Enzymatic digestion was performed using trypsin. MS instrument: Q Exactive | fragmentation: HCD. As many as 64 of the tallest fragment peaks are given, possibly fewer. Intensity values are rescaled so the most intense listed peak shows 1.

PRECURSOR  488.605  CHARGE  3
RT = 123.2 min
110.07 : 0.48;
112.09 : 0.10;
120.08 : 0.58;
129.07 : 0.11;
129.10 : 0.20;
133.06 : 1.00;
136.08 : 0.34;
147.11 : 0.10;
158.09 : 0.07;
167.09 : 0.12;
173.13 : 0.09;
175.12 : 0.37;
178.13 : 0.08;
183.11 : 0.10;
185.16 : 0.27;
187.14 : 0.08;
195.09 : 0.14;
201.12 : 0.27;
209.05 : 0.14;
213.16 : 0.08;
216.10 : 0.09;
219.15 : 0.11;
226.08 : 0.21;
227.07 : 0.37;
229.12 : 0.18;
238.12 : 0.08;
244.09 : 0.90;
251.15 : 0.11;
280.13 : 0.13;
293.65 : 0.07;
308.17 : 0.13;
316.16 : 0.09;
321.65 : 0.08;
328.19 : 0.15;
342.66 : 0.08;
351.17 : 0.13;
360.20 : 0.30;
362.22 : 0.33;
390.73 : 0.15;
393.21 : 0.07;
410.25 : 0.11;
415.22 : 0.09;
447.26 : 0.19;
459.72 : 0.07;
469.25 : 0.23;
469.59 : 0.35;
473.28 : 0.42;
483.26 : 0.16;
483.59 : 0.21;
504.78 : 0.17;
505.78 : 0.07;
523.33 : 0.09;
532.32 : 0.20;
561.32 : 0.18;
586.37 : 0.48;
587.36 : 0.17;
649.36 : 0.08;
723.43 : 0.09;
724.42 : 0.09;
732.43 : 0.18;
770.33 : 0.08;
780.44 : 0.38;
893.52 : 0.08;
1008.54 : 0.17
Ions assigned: 244.09 b2 | 586.37 y5 | 110.07 immonium H | 473.28 y4 | 780.44 y7 | 227.07 b2-NH3 | 175.12 y1 | 362.22 y6++ | 360.20 y3 | 201.12 internal ID-CO | 185.16 internal VI-CO | 226.08 b2-H2O | 447.26 y8++ | 561.32 y10++ | 229.12 internal ID | 1008.54 y9 | 504.78 y9++ | 390.73 y7++ | 328.19 internal VID | 195.09 internal GH | 308.17 internal LGH | 167.09 internal GH-CO | 251.15 internal HL | 112.09 immonium R-NH3 | 216.10 a2 | 723.43 y6 | 893.52 y8 | 213.16 internal VI | 158.09 y1-NH3
First choice: DQVIDLGHLLGQR
How sure: high, 99%
Modified residues: none | Molecular formula: C63H106N20O20 | Monoisotopic mass: 1462.7892 Da | Intensity explained: 54% | Bonds covered: 10 of 12 | Observed mass: 1462.793 Da | Order not fixed by the main ion series: D1-Q2, G11-Q12